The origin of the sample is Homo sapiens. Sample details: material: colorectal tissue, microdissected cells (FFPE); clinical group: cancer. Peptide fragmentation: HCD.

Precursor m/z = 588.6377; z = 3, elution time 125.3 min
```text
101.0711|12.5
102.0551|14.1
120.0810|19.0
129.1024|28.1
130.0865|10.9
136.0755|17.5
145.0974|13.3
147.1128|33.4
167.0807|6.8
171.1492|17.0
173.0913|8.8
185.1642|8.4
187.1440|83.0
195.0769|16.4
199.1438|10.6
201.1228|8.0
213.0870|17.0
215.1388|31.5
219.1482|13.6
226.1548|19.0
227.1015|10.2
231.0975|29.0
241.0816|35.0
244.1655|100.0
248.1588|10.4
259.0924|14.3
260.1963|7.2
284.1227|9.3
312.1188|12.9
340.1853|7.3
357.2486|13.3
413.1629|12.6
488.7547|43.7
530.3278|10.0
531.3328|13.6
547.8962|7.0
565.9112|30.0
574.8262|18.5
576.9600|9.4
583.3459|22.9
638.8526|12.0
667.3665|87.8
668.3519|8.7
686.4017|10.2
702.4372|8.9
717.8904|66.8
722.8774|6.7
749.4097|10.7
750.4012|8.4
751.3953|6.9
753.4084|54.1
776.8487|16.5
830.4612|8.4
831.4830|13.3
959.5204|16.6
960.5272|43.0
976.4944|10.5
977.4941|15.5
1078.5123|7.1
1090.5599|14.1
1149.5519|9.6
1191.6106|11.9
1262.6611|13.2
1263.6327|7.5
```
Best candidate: EEATGQFRVYPELPK (0.99)
Explained intensity: 53%; Observed mass: 1762.891 Da; Residues whose order the peaks leave open: F7-Y10, P11-E12
Peak identities:
147.1128,y1
244.1655,y2
357.2486,y3
583.3459,y5
574.8262,y9(2+)
638.8526,y10(2+)
667.3665,y11(2+)
717.8904,y12(2+)
753.4084,y13(2+)
259.0924,b2
129.1024,y1-H2O
130.0865,y1-NH3
226.1548,y2-H2O
241.0816,b2-H2O
312.1188,b3-H2O
413.1629,b4-H2O
102.0551,a1
231.0975,a2
145.0974,AT-CO internal
173.0913,AT internal
227.1015,PE internal
340.1853,PEL internal
101.0711,immonium Q
120.0810,immonium F
136.0755,immonium Y